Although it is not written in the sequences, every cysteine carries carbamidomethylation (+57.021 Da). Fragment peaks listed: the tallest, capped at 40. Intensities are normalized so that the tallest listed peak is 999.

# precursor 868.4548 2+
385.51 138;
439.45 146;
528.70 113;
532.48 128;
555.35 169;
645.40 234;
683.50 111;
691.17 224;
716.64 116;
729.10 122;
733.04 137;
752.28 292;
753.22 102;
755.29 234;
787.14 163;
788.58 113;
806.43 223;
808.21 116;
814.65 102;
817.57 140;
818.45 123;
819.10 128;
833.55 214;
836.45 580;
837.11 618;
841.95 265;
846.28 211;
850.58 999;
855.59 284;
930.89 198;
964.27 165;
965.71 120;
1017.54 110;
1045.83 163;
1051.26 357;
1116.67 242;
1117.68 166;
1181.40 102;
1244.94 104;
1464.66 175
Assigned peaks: 385.51 = y3 +LPR | 532.48 = y4 +F | 645.40 = y5 +L | 716.64 = y6 +A | 817.57 = y7 +T | 930.89 = y8 +L | 1045.83 = y9 +D | 1116.67 = y10 +A | 1244.94 = y11 +K | 691.17 = b6 | 806.43 = b7 +D | 1464.66 = b13 | 733.04 = b13²⁺ | 1117.68 = y10 M+1
Call: TDQM[Oxidation]KADLTALFLPR (0.99)
Calculated monoisotopic mass: 1734.8975 Da
Intensity explained: 28%
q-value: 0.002
Protein: Protein flightless-1 homolog (Flii, Q9JJ28)
Protein positions: 870-884
Species: Mus musculus
Neutral mass: 1734.895 Da

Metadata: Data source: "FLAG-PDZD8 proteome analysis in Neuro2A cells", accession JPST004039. Organism: Mus musculus. Conditions of this sample: strain: Neuro2A; material: cells; extract: anti-FLAG immunoprecipitate. Digest: trypsin. Acquisition was done on LTQ Orbitrap. MS2 resolution: low (0.5 m/z tolerance).